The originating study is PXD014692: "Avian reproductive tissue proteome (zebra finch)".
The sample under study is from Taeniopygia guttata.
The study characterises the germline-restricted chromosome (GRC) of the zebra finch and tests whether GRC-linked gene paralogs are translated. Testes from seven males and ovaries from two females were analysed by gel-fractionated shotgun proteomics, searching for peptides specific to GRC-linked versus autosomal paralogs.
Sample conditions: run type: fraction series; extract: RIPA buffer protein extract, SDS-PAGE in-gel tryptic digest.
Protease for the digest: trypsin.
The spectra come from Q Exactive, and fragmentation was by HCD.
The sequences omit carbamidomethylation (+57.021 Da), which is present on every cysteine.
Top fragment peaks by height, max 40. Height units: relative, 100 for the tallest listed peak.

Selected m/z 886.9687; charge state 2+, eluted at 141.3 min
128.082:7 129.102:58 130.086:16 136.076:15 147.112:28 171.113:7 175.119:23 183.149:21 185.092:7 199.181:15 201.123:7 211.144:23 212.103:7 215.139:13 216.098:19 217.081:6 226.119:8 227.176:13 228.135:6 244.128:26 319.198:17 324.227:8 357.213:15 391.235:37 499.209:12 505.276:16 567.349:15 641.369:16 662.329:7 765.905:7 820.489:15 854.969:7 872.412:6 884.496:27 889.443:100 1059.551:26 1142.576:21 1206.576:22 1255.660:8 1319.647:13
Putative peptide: KDPLLM[Oxidation]GIPASENPFK
Confidence: 0.99
Mods: oxidation on M6
Molecular formula: C80H129N19O24S
Mass error: +2.8 ppm
Bonds covered: 8 of 15
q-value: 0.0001
Neutral mass: 1771.923 Da
Ions assigned:
889.443,y8
129.102,y1-18
391.235,y3
147.112,y1
884.496,b8
1059.551,y10
244.128,b2
211.144,internal-PL
1206.576,y11
183.149,internal-PL-28
1142.576,y11-64
130.086,y1-17
641.369,internal-PLLM[Oxidation]GI
505.276,y4
820.489,b8-64
199.181,internal-LL-28
567.349,b5
1319.647,y12
227.176,internal-LL
1255.660,y12-64
226.119,b2-18
324.227,internal-PLL
854.969,prec-64^2+
212.103,internal-NP
171.113,internal-GI
872.412,y8-17
217.081,internal-SE